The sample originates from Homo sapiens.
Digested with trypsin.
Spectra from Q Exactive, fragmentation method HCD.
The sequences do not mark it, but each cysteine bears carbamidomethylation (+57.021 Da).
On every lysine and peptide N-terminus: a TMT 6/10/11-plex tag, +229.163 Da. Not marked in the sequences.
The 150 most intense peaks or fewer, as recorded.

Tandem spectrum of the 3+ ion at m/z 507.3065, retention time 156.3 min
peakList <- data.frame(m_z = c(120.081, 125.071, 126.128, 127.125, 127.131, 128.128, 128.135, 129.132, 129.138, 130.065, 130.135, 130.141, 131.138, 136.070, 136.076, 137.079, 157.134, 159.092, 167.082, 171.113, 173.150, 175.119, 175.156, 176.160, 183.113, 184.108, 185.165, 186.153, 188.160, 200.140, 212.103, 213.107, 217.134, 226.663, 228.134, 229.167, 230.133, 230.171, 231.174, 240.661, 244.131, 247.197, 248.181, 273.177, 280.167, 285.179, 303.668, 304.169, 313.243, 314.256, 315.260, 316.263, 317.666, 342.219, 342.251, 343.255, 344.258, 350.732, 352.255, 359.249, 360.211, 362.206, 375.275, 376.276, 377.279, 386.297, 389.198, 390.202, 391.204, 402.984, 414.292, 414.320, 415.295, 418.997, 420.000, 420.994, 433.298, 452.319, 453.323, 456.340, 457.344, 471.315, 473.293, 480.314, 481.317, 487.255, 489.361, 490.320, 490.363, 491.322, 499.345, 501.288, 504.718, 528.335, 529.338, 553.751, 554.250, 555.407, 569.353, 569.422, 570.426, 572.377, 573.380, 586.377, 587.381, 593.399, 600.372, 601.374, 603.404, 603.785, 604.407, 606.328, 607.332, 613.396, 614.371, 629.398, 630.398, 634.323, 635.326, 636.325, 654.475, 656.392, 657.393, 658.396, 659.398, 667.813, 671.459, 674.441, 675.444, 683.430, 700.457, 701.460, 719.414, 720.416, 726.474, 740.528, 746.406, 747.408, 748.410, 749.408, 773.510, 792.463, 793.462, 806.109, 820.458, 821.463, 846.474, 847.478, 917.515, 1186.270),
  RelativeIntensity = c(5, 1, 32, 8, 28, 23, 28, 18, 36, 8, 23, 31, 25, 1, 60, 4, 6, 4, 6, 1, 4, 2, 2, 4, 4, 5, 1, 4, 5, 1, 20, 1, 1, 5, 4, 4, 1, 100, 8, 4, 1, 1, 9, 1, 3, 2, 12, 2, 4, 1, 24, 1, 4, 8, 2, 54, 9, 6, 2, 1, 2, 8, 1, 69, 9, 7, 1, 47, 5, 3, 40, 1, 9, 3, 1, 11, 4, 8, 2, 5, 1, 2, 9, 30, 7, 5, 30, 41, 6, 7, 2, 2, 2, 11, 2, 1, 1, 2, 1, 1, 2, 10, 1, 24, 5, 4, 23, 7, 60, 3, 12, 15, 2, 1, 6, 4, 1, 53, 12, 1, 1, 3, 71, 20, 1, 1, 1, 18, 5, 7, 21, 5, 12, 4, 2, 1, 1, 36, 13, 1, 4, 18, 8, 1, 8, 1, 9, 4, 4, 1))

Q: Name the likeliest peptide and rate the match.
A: CPFIVALNK 99%

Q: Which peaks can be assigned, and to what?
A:
- 230.17: intact tag
- 376.28: y1
- 603.40: y3
- 634.32: b3
- 390.20: b1
- 490.32: y2
- 747.41: b4
- 129.14: reporter
- 126.13: reporter
- 130.14: reporter
- 127.13: reporter
- 128.14: reporter
- 131.14: reporter
- 586.38: y3-17
- 128.13: reporter
- 130.14: reporter
- 674.44: y4
- 129.13: reporter
- 606.33: a3
- 748.41: b4 iso1
- 604.41: y3 iso1
- 635.33: b3 iso1
- 719.41: a4
- 846.47: b5
- 377.28: y1 iso1
- 473.29: y2-17
- 127.13: reporter
- 231.17: intact tag iso1
- 362.21: a1
- 491.32: y2 iso1
- 391.20: b1 iso1
- 120.08: F immonium
- 487.26: b2
- 675.44: y4 iso1
- 587.38: y3-17 iso1
- 773.51: y5
- 917.52: b6
- 847.48: b5 iso1
- 720.42: a4 iso1
- 607.33: a3 iso1
- 359.25: y1-17
- 749.41: b4 iso2
- 636.33: b3 iso2

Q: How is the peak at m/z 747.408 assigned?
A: m/z 747.408 is b4: the first 4 residues (CPFI), charge 1+.

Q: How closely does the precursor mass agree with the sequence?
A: The computed m/z is 507.3072; the error is therefore -1.4 ppm.

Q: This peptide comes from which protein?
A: Eukaryotic translation initiation factor 5B (EIF5B, O60841), residues 749 to 757.

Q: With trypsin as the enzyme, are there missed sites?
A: Missed cleavages: none.